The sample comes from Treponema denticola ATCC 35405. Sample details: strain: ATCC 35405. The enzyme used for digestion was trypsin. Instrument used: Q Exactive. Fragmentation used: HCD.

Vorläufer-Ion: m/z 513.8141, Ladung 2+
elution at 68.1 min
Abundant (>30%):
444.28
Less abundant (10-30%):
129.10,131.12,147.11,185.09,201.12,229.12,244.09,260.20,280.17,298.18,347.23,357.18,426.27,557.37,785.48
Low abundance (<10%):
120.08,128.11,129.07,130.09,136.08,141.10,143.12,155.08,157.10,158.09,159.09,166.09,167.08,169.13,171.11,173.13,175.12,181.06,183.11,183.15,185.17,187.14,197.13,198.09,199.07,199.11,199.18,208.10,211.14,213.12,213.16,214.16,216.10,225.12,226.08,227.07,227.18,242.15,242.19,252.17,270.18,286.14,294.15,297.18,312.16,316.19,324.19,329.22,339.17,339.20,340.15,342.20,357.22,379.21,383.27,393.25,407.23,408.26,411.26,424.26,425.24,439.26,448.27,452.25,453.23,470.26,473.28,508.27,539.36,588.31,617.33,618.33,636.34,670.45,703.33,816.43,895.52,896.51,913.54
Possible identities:
1. IQDLLPSLK, confident
Backbone bonds with an ion: 8 of 8; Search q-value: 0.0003; Protein: DUF4198 domain-containing protein (TDE_2058, Q73L08)
Assigned peaks:
m/z 129.10: y1-H2O
m/z 130.09: y1-NH3
m/z 147.11: y1
m/z 157.10: internal-PS-CO
m/z 167.08: internal-PS-H2O
m/z 173.13: internal-SL-CO
m/z 183.11: internal-SL-H2O
m/z 183.15: internal-LP-CO
m/z 185.09: internal-PS
m/z 199.18: internal-LL-CO
m/z 201.12: internal-SL
m/z 211.14: internal-LP
m/z 214.16: a2
m/z 216.10: internal-QD-CO
m/z 225.12: b2-NH3
m/z 227.18: internal-LL
m/z 229.12: internal-DL
m/z 242.15: b2
m/z 242.19: y2-H2O
m/z 244.09: internal-QD
m/z 260.20: y2
m/z 270.18: y5-H2O++
m/z 280.17: internal-LPS-H2O
m/z 298.18: internal-LPS
m/z 329.22: y3-H2O
m/z 339.17: b3-H2O
m/z 340.15: b3-NH3
m/z 342.20: internal-DLL
m/z 347.23: y3
m/z 357.18: b3
m/z 426.27: y4-H2O
m/z 439.26: internal-DLLP
m/z 444.28: y4
m/z 448.27: y8-H2O++
m/z 452.25: b4-H2O
m/z 453.23: b4-NH3
m/z 470.26: b4
m/z 539.36: y5-H2O
m/z 557.37: y5
m/z 670.45: y6
m/z 785.48: y7
m/z 895.52: y8-H2O
m/z 896.51: y8-NH3
m/z 913.54: y8